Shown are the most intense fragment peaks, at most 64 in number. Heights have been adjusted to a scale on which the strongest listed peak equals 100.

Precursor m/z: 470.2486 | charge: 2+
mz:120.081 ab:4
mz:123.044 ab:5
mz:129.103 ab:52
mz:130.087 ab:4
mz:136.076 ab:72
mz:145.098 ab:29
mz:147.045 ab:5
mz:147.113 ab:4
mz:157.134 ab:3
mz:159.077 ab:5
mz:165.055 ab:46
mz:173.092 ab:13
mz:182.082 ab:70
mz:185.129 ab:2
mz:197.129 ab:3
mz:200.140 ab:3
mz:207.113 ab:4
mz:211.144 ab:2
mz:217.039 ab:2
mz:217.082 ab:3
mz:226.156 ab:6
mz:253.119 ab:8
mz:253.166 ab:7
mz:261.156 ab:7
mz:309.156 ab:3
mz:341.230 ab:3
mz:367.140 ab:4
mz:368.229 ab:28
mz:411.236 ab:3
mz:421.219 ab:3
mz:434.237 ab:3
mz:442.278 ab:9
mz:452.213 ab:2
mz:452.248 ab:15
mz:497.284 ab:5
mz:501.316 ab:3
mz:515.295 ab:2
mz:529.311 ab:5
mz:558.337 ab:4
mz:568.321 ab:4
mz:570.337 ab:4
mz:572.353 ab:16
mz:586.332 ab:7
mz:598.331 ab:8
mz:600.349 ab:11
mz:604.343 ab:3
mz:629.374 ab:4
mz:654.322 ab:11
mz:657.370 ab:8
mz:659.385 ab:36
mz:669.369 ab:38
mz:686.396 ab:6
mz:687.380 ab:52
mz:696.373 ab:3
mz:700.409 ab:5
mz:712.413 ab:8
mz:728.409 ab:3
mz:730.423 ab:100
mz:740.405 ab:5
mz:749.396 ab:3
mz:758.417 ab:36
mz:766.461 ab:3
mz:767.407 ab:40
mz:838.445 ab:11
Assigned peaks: y1 +Y = 182.082; y2 +A = 253.119; y6 = 654.322; y7 +I = 767.407; y8 +A = 838.445; b2 +TA = 173.092; b4 +IR = 442.278; b5 +S = 529.311; b6 +A = 600.349; b7 +S = 687.380; b8 +A = 758.417; y7-H2O = 749.396; b7-H2O = 669.369; b8-H2O = 740.405; a2 = 145.098; a5 = 501.316; a6 = 572.353; a7 = 659.385; a8 = 730.423; int. AI-CO = 157.134; int. SA = 159.077; int. AI = 185.129; int. AIR = 341.230; immonium Y = 136.076
Peptide: TAIRSASAY 99%
Elemental formula: C40H66N12O14
Monoisotopic mass: 938.4821 Da
Error: +0.5 ppm
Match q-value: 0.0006
Taxon: Homo sapiens
Observed mass: 938.483 Da

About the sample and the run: The biological source of the sample is Homo sapiens. Conditions of this sample: material: lung tumor tissue; clinical group: non-small cell lung carcinoma; extract: MHC class I immunoprecipitation (W6/32), eluted peptides. Note that the peptides were measured with no protease digestion. Spectrometer: orbitrap.